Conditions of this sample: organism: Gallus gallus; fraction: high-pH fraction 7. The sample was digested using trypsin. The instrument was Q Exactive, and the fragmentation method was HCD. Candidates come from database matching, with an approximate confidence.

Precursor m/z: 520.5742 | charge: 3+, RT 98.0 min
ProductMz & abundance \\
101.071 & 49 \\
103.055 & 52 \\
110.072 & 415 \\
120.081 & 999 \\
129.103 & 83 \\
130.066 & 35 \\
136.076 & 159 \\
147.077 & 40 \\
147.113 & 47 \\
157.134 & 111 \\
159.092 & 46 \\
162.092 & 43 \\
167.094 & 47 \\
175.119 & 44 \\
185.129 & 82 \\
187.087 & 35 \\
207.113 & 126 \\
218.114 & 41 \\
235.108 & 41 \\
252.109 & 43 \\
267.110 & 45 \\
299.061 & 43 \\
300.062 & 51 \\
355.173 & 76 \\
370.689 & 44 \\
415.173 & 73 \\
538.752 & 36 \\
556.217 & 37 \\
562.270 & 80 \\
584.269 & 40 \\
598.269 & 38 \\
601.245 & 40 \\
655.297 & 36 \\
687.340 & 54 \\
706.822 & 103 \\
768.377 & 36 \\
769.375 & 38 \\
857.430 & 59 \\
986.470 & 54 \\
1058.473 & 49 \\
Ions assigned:
y_1 +Q 147.077
y_2 +A 218.114
y_3 +H 355.173
y_7 857.430
y_8 +E 986.470
y_9^2+ +H 562.270
y_12^2+ +SAM 706.822
b_2 +FS 235.108
a_2 207.113
int(HE) 267.110
Q immonium 101.071
H immonium 110.072
F immonium 120.081
Rank 1: FSAMHEFQNLHAQ - high, 99%
Precursor mass error: +1.3 ppm
Intensity explained: 60%
Cleavages seen: 8 of 12
Neutral mass: 1558.701 Da